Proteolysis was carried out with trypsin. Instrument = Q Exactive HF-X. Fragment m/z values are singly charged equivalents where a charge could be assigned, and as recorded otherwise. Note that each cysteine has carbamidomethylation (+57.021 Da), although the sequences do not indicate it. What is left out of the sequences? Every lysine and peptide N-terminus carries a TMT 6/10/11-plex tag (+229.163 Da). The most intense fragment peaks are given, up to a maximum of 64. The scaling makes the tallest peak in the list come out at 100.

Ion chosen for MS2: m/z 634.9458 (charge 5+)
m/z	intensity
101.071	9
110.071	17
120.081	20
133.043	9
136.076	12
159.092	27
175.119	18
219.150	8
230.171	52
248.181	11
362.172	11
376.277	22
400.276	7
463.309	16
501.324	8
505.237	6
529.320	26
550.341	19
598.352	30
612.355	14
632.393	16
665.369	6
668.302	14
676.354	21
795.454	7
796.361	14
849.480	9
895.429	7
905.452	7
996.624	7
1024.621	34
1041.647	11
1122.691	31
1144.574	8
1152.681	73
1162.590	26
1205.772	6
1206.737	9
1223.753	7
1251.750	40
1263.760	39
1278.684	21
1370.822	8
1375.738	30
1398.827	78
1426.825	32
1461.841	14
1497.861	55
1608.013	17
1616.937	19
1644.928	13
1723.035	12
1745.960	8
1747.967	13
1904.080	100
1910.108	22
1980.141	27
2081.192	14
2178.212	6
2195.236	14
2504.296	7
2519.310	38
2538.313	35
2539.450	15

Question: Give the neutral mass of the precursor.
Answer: The value is 3169.693 Da, the product of (m/z − 1.00728) and 5.

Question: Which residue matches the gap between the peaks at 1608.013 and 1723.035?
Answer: Gap of 115.022 observed, consistent with residue mass 115.027 for aspartate (D).

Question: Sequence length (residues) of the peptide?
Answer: It contains 19 residues.

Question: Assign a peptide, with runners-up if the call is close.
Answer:
1) LGEM(ox)WNNTAADDKQPYEKK: 0.99

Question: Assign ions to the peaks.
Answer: 101.071 [imm(Q)], 136.076 [imm(Y)], 159.092 [imm(W)], 230.171 [whole tag], 376.277 [y1], 400.276 [b2], 501.324 [a3], 529.320 [b3], 612.355 [b4-CH4SO], 676.354 [b4], 1122.691 [y5], 1608.013 [y7], 1723.035 [y8], 1980.141 [y11], 2081.192 [y12], 2178.212 [y13-NH3], 2195.236 [y13]

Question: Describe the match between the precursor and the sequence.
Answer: Theoretical m/z = 634.9451, thus error = +1.2 ppm.

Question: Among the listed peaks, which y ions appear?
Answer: y1, y5, y7, y8, y11, y12 and y13.

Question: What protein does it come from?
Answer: High mobility group protein B1 (HMGB1, P09429), residues 129 to 147.